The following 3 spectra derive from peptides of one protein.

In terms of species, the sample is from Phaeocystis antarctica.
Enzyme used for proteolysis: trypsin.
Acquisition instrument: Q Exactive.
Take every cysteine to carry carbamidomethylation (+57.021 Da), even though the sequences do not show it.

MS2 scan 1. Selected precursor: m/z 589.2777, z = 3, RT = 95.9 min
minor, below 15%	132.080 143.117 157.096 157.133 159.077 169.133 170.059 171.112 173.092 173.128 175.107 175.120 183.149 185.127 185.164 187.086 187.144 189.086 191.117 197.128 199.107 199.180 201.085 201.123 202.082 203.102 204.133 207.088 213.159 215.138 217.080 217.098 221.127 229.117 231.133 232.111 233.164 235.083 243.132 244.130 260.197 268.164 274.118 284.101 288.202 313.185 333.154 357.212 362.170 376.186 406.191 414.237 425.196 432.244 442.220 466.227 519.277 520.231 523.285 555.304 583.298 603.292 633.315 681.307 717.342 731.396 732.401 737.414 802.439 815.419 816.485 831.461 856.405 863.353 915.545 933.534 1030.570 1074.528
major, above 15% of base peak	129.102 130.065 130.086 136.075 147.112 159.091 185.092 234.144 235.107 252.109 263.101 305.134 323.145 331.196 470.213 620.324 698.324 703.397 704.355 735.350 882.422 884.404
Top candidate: HNAFLDWFDTSTPSK, 99%
Assignments: 129.102 (y1-H2O); 130.086 (y1-NH3); 147.112 (y1); 157.096 (y3-H2O++); 159.091 (Imm-W); 171.112 (int TP-CO); 185.092 (int PS); 189.086 (int TS); 199.107 (int TP); 201.123 (int LD-CO); 217.080 (int DT); 229.117 (int LD); 234.144 (y2); 235.083 (b2-NH3); 235.107 (int FD-CO); 252.109 (b2); 263.101 (int FD); 305.134 (b3-H2O); 313.185 (y3-H2O); 323.145 (b3); 331.196 (y3); 333.154 (int NAF); 376.186 (int FLD); 414.237 (y4-H2O); 432.244 (y4); 442.220 (a4); 470.213 (b4); 519.277 (y5); 555.304 (a5); 583.298 (b5); 603.292 (y6-NH3); 620.324 (y6); 698.324 (b6); 717.342 (y7-H2O); 735.350 (y7); 856.405 (a7); 882.422 (y8); 884.404 (b7)

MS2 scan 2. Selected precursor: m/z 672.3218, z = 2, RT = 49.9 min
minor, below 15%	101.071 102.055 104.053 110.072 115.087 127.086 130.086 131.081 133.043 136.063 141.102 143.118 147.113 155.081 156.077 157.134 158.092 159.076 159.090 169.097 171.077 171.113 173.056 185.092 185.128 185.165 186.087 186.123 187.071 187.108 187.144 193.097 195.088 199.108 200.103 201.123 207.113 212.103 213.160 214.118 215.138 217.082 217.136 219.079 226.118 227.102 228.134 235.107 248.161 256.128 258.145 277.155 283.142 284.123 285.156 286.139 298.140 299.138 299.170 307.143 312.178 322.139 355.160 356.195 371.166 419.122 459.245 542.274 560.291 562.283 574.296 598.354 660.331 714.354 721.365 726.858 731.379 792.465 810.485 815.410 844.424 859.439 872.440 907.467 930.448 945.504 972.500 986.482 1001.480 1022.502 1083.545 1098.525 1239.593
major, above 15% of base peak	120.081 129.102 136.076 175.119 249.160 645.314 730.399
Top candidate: TGYYEGLTFHR, 99%
Assignments: 102.055 (Imm-E); 110.072 (Imm-H); 120.081 (Imm-F); 131.081 (a2); 136.076 (Imm-Y); 158.092 (y1-NH3); 159.076 (b2); 175.119 (y1); 312.178 (y2); 322.139 (b3); 459.245 (y3); 560.291 (y4); 730.399 (y6); 859.439 (y7); 1022.502 (y8)

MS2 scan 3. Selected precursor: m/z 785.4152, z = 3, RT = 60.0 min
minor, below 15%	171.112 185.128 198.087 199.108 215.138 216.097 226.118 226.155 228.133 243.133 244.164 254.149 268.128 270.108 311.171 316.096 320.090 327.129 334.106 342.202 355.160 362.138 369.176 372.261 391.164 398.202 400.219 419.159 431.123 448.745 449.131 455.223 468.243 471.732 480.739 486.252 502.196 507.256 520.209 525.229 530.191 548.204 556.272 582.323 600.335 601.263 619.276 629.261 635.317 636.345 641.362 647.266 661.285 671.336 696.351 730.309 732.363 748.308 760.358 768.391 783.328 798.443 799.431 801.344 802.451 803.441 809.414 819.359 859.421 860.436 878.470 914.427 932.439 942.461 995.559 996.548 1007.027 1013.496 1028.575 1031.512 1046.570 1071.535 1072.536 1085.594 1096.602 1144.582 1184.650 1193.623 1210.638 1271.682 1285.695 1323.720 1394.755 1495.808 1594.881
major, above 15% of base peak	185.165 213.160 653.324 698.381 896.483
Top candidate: VIEGM[Oxidation]DVVTAINTVPTGPGDKPK, 99%
Assignments: 171.112 (int PT-CO); 185.128 (int AI); 185.165 (a2); 198.087 (int NT-H2O); 199.108 (int PT); 213.160 (b2); 215.138 (int IE-CO); 216.097 (int NT); 226.155 (y2-H2O); 228.133 (int IN); 243.133 (int IE); 244.164 (y2); 270.108 (int PGD); 316.096 (int EGM[Oxidation]-H2O); 320.090 (int GM[Oxidation]D); 327.129 (int GPGD); 334.106 (int EGM[Oxidation]); 342.202 (b3); 362.138 (int M[Oxidation]DV); 372.261 (y3); 398.202 (int PGDK); 400.219 (y8++); 419.159 (int GM[Oxidation]DV); 448.745 (y9++); 449.131 (int EGM[Oxidation]D); 525.229 (int PTGPGD); 641.362 (y6); 661.285 (b6); 696.351 (b7-CH4SO); 698.381 (y7); 732.363 (a7); 760.358 (b7); 799.431 (y8); 859.421 (b8); 878.470 (y9-H2O); 896.483 (y9); 942.461 (b9-H2O); 995.559 (y10); 1007.027 (y20++); 1013.496 (b10-H2O); 1031.512 (b10); 1071.535 (y21++); 1096.602 (y11); 1144.582 (b11); 1193.623 (y12-NH3); 1210.638 (y12); 1323.720 (y13); 1394.755 (y14); 1495.808 (y15); 1594.881 (y16)

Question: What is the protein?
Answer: Peptidyl-prolyl cis-trans isomerase (PANT1444_LOCUS16962, A0A6T7TC19).

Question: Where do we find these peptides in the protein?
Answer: TGYYEGLTFHR (69-79), HNAFLDWFDTSTPSK (164-178), VIEGMDVVTAINTVPTGPGDKPK (185-207).

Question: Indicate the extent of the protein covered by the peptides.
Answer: 22% coverage, from 49 of 218 residues.